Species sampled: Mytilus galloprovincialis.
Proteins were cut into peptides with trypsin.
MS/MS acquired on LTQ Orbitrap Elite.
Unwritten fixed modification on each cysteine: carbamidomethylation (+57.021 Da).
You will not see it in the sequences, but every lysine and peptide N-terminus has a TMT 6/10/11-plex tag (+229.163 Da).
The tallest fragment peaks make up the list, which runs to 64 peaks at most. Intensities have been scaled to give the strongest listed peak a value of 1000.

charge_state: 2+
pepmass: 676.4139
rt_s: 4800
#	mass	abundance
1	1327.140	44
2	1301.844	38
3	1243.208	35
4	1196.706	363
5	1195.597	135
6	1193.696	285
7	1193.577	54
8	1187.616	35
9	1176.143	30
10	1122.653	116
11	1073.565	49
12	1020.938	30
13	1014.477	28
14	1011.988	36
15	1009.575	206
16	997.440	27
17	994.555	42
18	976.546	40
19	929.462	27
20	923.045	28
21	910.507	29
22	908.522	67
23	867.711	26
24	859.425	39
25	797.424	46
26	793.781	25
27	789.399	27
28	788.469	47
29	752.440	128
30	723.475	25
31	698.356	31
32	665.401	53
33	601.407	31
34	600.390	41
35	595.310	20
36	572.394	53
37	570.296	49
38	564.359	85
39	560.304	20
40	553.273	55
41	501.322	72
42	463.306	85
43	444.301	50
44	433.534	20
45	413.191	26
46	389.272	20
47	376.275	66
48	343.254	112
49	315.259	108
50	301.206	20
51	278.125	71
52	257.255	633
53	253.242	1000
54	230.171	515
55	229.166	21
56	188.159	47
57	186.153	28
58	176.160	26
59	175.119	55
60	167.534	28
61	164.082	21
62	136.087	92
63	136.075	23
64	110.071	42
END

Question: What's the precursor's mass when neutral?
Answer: With 1.00728 as the proton mass, (m/z − 1.00728) × 2 = 1350.813 Da.

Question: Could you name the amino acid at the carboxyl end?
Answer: K = lysine.

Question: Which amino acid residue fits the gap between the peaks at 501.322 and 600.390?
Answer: The distance between the peaks is 99.068, which fits the residue mass of valine (V), 99.068.

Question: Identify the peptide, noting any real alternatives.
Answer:
1) ITGVSTTSK 99%

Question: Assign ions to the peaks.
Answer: tag ion = 230.171, a1 = 315.259, b1 = 343.254, y1 = 376.275, b2 = 444.301, y2 = 463.306, b3 = 501.322, y3 = 564.359, a4 = 572.394, b4 = 600.390, y4 = 665.401, y5 = 752.440, b6 = 788.469, y7 = 908.522, b8 = 976.546, y8 = 1009.575

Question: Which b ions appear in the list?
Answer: b1, b2, b3, b4, b6 and b8.